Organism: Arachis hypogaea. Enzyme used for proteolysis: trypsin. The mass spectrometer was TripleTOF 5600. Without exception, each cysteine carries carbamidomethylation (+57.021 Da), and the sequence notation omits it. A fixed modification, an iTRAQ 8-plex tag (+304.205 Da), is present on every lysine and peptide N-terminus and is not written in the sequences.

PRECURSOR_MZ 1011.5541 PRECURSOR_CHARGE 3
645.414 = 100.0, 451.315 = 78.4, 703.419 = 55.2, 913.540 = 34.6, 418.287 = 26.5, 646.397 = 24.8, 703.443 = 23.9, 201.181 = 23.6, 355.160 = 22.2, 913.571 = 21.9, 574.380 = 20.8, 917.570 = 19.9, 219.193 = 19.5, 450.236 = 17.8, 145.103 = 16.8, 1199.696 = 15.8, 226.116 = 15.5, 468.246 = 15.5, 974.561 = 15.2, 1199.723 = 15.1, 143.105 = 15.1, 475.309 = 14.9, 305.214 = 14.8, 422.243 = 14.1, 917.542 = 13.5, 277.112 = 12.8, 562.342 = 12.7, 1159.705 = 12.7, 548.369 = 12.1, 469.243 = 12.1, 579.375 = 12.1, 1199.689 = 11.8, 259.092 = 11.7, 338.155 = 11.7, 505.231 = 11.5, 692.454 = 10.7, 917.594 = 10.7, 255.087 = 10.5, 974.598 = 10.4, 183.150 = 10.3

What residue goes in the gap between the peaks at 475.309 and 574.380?
Here the gap is 99.071, a match for valine (V) with its residue mass of 99.068.

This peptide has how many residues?
22 amino acid residues.

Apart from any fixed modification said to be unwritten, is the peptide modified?
No, there is none to report.

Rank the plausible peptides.
LGVEPLVFELDEMGPQGPQLQK
Certainty: 99%

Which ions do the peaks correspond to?
451.32 y1, 703.42 b4, 418.29 b1, 913.57 b6, 574.38 b3, 917.57 y5, 1199.70 y8, 475.31 b2, 562.34 y2-NH3, 1159.71 b8, 579.38 y2, 692.45 y3, 974.60 y6

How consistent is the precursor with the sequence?
The error is -3.6 ppm, given a calculated m/z of 1011.5577.